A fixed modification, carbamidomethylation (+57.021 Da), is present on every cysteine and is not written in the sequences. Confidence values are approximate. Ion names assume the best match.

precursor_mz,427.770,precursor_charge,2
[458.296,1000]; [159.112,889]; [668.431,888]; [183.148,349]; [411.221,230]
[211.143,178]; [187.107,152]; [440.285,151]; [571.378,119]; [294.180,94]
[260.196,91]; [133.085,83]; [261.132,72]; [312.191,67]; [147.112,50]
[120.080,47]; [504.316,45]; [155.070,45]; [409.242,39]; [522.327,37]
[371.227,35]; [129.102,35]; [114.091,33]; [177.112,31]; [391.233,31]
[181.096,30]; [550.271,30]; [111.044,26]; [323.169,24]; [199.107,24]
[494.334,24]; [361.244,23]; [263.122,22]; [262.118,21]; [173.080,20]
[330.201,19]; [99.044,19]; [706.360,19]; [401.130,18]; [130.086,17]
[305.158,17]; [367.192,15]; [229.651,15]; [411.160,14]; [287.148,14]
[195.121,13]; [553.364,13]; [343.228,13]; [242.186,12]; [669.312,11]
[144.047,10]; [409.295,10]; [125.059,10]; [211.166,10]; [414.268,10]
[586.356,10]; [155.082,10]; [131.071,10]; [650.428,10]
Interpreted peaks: y4 (458.296), a2 (159.112), y6 (668.431), int PL-CO (183.148), int PL (211.143), b2 (187.107), y4-H2O (440.285), y5 (571.378), int LPT-H2O (294.180), y2 (260.196), int LPT (312.191), y1 (147.112), int PLPT (409.242), int PLPTL (522.327), y1-H2O (129.102), int PT-H2O (181.096), int PT (199.107), y3 (361.244), y1-NH3 (130.086), y4^2 (229.651), y5-H2O (553.364), y2-H2O (242.186)
Rank 1: SVPLPTLK (prob. 99%)
Modified residues: none; Monoisotopic mass: 853.5273 Da; Backbone bonds with an ion: 6 of 7; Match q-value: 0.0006; Protein's organism: Homo sapiens; Residues the ladder does not order: S1-V2

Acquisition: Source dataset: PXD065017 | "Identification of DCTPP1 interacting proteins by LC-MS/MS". The material is from Homo sapiens. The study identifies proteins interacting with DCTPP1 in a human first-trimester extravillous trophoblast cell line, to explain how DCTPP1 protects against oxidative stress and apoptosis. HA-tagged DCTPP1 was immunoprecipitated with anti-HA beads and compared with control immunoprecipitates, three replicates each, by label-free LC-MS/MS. Recorded for this sample: strain: HTR-8/SVneo; material: cell lysate; treatment: anti-HA immunoprecipitation; extract: anti-HA immunoprecipitate, in-gel tryptic digest. Digest: trypsin. The mass spectrometer used for acquisition was Orbitrap Eclipse. Charge deconvolution was applied to those fragments whose charge was readable.